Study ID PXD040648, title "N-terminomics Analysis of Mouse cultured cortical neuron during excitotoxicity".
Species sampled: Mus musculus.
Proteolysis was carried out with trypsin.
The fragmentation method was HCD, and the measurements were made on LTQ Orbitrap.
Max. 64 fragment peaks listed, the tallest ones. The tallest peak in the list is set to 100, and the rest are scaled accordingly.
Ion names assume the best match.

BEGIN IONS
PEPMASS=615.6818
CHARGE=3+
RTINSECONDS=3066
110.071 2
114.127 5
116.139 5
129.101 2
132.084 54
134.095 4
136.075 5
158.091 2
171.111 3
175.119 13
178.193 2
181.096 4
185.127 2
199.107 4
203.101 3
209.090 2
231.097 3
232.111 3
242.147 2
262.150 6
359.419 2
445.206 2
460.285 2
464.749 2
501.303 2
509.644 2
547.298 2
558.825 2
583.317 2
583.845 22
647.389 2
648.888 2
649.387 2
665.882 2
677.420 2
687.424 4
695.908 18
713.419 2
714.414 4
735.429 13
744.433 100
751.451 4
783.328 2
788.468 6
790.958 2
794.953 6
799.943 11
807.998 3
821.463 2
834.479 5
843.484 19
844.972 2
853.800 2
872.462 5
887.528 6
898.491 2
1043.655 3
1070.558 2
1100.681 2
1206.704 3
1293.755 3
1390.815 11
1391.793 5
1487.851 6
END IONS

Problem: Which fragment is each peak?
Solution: {"y1": 175.119, "y4": 460.285, "y7": 788.468, "y8": 887.528, "y9": 1043.655, "y10": 1206.704, "y11": 1293.755, "y11++": 647.389, "y12": 1390.815, "y12++": 695.908, "y13": 1487.851, "y13++": 744.433, "y14++": 794.953, "y15++": 843.484, "y1-NH3": 158.091, "y6-H2O": 713.419, "y6-NH3": 714.414, "y13-H2O++": 735.429, "y15-H2O++": 834.479, "a1": 132.084, "int PT-CO": 171.111, "int PT-H2O": 181.096, "int IA": 185.127, "int PT": 199.107, "int PPSY": 445.206, "immonium Y": 136.075}

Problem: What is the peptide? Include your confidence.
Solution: [Dimethyl]-MPTPPSYK[Dimethyl]VGDK[Dimethyl]IATR
P(correct): 90%